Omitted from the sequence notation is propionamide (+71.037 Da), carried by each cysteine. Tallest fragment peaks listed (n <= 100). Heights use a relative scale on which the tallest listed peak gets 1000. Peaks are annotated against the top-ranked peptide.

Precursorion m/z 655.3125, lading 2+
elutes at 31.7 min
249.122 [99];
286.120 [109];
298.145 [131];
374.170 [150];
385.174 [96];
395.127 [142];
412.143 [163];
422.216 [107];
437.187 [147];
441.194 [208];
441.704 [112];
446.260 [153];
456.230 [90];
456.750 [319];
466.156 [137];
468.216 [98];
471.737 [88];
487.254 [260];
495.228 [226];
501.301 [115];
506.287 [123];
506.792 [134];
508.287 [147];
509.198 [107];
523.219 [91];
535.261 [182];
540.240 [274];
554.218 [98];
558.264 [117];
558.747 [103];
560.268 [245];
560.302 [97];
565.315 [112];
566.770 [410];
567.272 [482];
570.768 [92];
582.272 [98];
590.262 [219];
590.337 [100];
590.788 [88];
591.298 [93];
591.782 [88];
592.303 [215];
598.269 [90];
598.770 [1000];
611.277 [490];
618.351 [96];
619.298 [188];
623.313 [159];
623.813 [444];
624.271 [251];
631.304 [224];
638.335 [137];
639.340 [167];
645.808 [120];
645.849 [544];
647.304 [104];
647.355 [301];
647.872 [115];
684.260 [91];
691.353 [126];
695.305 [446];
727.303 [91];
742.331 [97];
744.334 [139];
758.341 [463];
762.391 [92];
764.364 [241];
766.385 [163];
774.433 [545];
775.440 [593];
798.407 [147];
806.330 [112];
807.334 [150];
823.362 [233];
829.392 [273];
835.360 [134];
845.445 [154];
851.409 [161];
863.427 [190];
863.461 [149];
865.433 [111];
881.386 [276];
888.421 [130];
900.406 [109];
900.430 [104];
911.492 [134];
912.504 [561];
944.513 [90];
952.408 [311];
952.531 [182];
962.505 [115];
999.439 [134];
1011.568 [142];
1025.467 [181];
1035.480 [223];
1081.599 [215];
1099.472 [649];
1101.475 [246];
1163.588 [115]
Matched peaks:
487.254 b4
495.228 y4
560.268 y5-CH4SO
566.770 y10-CH4SO(2+)
567.272 y10-CH4SO(2+)+i
590.262 y10-NH3(2+)
598.770 y10(2+)
623.313 precursor-CH4SO(2+)
624.271 y5
631.304 y6-CH4SO
695.305 y6
806.330 y7-NH3
823.362 y7
952.408 y8
999.439 b9-NH3
1035.480 y9-CH4SO
1099.472 y9
Rank 1: LPFEQAESNM[Oxidation]K - very strong
Elemental formula: C56H88N14O20S; Calculated monoisotopic mass: 1308.6020 Da; Matched intensity: 28%; Protein match: Vacuolar protein sorting-associated protein 11 homolog (VPS11, Q9H270); Taxon: Homo sapiens; Neutral mass: 1308.610 Da

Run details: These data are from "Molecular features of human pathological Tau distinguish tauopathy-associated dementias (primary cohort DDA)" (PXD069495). Taxonomy: Homo sapiens. Experimental condition: material: cerebral cortex; clinical group: Alzheimer disease; extract: sarkosyl-insoluble fraction. Digestion: trypsin. Which instrument? timsTOF Pro.